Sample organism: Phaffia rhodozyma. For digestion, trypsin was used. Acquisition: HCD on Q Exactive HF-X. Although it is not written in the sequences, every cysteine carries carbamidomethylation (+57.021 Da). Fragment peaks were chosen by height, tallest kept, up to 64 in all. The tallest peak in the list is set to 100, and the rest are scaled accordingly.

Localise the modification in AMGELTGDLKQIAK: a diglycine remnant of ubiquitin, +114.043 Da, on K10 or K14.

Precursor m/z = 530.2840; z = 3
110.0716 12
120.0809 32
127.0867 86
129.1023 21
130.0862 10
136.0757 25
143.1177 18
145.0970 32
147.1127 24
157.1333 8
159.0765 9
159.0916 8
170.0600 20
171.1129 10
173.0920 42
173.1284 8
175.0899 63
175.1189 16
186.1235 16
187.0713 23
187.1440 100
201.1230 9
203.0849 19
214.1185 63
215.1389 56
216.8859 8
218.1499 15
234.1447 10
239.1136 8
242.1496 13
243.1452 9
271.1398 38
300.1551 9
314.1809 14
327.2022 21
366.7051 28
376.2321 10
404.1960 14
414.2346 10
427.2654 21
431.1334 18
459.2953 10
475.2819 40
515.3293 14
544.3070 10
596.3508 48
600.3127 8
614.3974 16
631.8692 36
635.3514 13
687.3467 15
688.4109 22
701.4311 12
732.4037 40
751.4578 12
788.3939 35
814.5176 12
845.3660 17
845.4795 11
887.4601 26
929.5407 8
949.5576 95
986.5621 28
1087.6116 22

The evidence from y1 at 147.1127, y2 at 218.1499 and y4 at 459.2953 fits K10 and not K14. The modification sits at K10, so the peptide is AMGELTGDLK[GG]QIAK.

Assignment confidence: 99%
Peak annotations: y1-H2O = 129.1023, y1-NH3 = 130.0862, y1 = 147.1127, a2 = 175.0899, y2-NH3 = 201.1230, b2 = 203.0849, y2 = 218.1499, y4 = 459.2953, y9^2 = 544.3070, y5 = 701.4311, y6 = 814.5176, y7 = 929.5407, y8 = 986.5621, y9 = 1087.6116